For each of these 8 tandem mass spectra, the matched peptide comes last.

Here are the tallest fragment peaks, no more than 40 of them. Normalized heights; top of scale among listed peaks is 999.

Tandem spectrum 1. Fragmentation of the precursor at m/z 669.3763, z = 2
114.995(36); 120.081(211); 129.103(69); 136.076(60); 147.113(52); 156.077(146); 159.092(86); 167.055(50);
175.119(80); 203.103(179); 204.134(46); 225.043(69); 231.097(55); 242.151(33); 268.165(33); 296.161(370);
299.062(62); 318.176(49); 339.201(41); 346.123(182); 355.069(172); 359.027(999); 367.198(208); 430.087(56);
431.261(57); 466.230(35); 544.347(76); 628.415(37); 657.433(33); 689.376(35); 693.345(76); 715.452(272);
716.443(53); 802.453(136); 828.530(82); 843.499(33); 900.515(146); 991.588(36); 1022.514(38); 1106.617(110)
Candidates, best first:
#1 (pyro)-QLAAAGADILLNGK (very strong, 99%)
Chemical formula: C59H100N16O19
Monoisotopic mass: 1336.7351 Da
Intensity explained: 26%
Bonds covered: 10 of 13
Protein match: 3-oxoacyl-[acyl-carrier-protein] reductase (Tb10.389.1850, Q389E9)
Protein's organism: Trypanosoma brucei
Marked peaks:
129.103,y1-18
147.113,y1
204.134,y2
268.165,a3
296.161,b3
318.176,y3
339.201,a4
367.198,b4
431.261,y4
544.347,y5
657.433,y6
843.499,y8
900.515,y9

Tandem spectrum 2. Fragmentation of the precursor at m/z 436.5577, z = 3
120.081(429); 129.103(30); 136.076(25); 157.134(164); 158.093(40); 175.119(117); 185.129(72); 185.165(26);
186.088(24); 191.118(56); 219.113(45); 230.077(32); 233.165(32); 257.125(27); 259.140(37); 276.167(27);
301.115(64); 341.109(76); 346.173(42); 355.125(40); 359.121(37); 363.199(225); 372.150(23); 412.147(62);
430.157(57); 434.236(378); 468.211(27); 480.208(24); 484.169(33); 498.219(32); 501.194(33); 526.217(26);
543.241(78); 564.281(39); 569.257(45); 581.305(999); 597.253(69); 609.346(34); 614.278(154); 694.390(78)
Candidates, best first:
#1 ALEDNAIFASTR (very strong, 99%)
Chemical formula: C56H90N16O20
Monoisotopic mass: 1306.6517 Da
Intensity explained: 87%
Bonds covered: 8 of 11
Protein match: Uncharacterized protein (Tb03.48K5.60, Q582S6)
Protein's organism: Trypanosoma brucei
Marked peaks:
120.081,imm(F)
157.134,a2
158.093,y1-17
175.119,y1
185.129,b2
186.088,NA internal
191.118,FA-28 internal
219.113,FA internal
230.077,DN internal
259.140,y2-17
276.167,y2
301.115,DNA internal
341.109,EDN-18 internal
346.173,y3-17
359.121,EDN internal
363.199,y3
430.157,EDNA internal
434.236,y4
526.217,b5-17
543.241,b5
564.281,y5-17
581.305,y5
597.253,b6-17
614.278,b6
694.390,y6

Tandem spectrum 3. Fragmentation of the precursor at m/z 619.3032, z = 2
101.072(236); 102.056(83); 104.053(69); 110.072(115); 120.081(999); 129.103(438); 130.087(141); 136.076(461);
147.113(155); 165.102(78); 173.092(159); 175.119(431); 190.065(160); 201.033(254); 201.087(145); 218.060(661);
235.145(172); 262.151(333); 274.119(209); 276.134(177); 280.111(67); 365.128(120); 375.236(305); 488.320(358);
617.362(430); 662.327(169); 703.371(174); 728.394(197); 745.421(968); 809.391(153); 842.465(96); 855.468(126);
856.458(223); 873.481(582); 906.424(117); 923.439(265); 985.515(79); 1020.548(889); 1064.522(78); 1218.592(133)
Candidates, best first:
#1 GC(cam)FQQELLSR (very strong, 99%)
Chemical formula: C52H84N16O17S
Monoisotopic mass: 1236.5921 Da
Intensity explained: 66%
Bonds covered: 8 of 9
Protein match: Uncharacterized protein (Tb11.01.5780, Q382B8)
Protein's organism: Trypanosoma brucei
Marked peaks:
101.072,imm(Q)
102.056,imm(E)
120.081,imm(F)
175.119,y1
190.065,a2
218.060,b2
262.151,y2
276.134,FQ internal
365.128,b3
375.236,y3
488.320,y4
617.362,y5
728.394,y6-17
745.421,y6
855.468,y7-18
856.458,y7-17
873.481,y7
1020.548,y8

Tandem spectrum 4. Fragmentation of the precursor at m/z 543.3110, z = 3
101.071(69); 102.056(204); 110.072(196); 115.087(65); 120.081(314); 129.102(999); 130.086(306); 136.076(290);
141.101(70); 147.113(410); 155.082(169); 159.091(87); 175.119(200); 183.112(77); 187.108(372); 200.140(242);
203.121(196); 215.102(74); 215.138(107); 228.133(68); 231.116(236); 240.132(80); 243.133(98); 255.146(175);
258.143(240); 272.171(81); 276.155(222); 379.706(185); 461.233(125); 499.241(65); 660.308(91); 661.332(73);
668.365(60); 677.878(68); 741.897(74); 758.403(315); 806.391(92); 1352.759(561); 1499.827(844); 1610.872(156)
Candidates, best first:
#1 KFNVLRPLPTGEEK (strong, 90%)
Chemical formula: C74H122N20O21
Monoisotopic mass: 1626.9093 Da
Intensity explained: 52%
Bonds covered: 4 of 13
Protein match: Chaperone protein DNAJ, putative (Tb10.6k15.2000, Q38AB7)
Protein's organism: Trypanosoma brucei
Marked peaks:
102.056,imm(E)
120.081,imm(F)
129.102,y1-18
130.086,y1-17
147.113,y1
258.143,y2-18
276.155,y2
660.308,y6
668.365,b12-17^2
741.897,y13-17^2
1352.759,b12
1499.827,y13

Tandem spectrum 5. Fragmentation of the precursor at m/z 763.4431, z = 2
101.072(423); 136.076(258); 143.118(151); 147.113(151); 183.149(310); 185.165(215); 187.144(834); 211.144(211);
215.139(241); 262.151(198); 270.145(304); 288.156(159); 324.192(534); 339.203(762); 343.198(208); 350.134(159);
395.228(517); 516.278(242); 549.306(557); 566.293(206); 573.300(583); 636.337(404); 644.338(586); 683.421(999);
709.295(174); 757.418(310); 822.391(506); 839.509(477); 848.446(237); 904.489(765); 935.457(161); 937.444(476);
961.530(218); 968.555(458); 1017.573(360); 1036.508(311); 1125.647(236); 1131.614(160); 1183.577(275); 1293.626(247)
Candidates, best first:
#1 GIPLQIFIAGPAGSGK (strong, 90%)
Chemical formula: C71H116N18O19
Monoisotopic mass: 1524.8664 Da
Intensity explained: 30%
Bonds covered: 7 of 15
Protein match: Adenylate kinase, putative (1F7.200, Q586D5)
Protein's organism: Trypanosoma brucei
Marked peaks:
101.072,imm(Q)
143.118,a2
147.113,y1
339.203,PLQ internal
516.278,y6
573.300,y7
644.338,y8
757.418,y9
904.489,y10
1017.573,y11

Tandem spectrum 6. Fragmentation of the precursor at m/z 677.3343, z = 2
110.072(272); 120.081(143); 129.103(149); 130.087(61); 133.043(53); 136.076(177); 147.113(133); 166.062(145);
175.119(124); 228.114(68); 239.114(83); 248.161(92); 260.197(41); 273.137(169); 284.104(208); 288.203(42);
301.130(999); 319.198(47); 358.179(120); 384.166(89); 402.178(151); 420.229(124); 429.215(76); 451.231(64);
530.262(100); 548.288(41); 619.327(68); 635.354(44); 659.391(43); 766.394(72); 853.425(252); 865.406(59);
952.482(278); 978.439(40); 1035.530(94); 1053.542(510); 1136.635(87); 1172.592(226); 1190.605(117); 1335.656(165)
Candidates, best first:
#1 YHTVSFAQC(cam)IK (very strong, 99%)
Chemical formula: C61H92N16O17S
Monoisotopic mass: 1352.6547 Da
Intensity explained: 69%
Bonds covered: 10 of 10
Protein match: Kinesin-like protein (Tb10.61.1750, Q388B7)
Protein's organism: Trypanosoma brucei
Marked peaks:
110.072,imm(H)
120.081,imm(F)
129.103,y1-18
130.087,y1-17
133.043,imm(C(cam))
136.076,imm(Y)
147.113,y1
239.114,HT internal
260.197,y2
273.137,a2
301.130,b2
384.166,b3-18
402.178,b3
420.229,y3
548.288,y4
619.327,y5
766.394,y6
853.425,y7
1035.530,y9-18
1053.542,y9
1172.592,y10-18
1190.605,y10

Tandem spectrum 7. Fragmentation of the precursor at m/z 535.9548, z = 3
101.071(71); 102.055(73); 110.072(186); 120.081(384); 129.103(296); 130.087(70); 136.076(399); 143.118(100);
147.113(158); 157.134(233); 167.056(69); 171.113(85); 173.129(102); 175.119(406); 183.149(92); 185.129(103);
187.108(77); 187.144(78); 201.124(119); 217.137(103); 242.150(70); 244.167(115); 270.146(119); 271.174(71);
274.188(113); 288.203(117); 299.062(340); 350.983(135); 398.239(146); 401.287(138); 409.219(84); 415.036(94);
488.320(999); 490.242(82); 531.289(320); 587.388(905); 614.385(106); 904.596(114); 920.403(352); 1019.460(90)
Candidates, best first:
#1 AKDFVEDDVVSLIR (strong, 90%)
Chemical formula: C71H116N18O24
Monoisotopic mass: 1604.8410 Da
Intensity explained: 50%
Bonds covered: 6 of 13
Protein match: C2 domain-containing protein (Tb11.01.2730, Q383I3)
Protein's organism: Trypanosoma brucei
Marked peaks:
102.055,imm(E)
120.081,imm(F)
173.129,SL-28 internal
175.119,y1
187.108,VS internal
201.124,SL internal
271.174,y2-17
288.203,y2
401.287,y3
488.320,y4
587.388,y5
920.403,b8
1019.460,b9

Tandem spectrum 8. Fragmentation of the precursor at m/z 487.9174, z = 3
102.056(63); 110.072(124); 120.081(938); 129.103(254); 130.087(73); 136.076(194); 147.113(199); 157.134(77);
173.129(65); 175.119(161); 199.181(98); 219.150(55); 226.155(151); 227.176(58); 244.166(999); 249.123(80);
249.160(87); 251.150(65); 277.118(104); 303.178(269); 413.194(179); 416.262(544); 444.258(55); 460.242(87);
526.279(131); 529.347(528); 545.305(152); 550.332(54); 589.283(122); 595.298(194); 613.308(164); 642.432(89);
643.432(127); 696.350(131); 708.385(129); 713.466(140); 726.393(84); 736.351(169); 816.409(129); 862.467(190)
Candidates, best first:
#1 FQHLSIFETDPK (very strong, 99%)
Chemical formula: C68H100N16O20
Monoisotopic mass: 1460.7300 Da
Intensity explained: 57%
Bonds covered: 8 of 11
Protein match: Spermidine synthase, putative (Tb09.v1.0380, Q38EH6)
Protein's organism: Trypanosoma brucei
Marked peaks:
102.056,imm(E)
110.072,imm(H)
120.081,imm(F)
129.103,y1-18
130.087,y1-17
147.113,y1
226.155,y2-18
244.166,y2
249.123,FE-28 internal
251.150,HL internal
277.118,FE internal
413.194,b3
460.242,y4
526.279,b4
589.283,y5
595.298,b5-18
613.308,b5
708.385,b6-18
726.393,b6
736.351,y6

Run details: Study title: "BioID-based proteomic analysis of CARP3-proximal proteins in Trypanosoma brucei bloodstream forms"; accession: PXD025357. The sample originates from Trypanosoma brucei. The sample was digested using trypsin. Instrument | Q Exactive. Peaks come from MaxQuant's processed lists, in which most multiply charged fragments are given as 1+.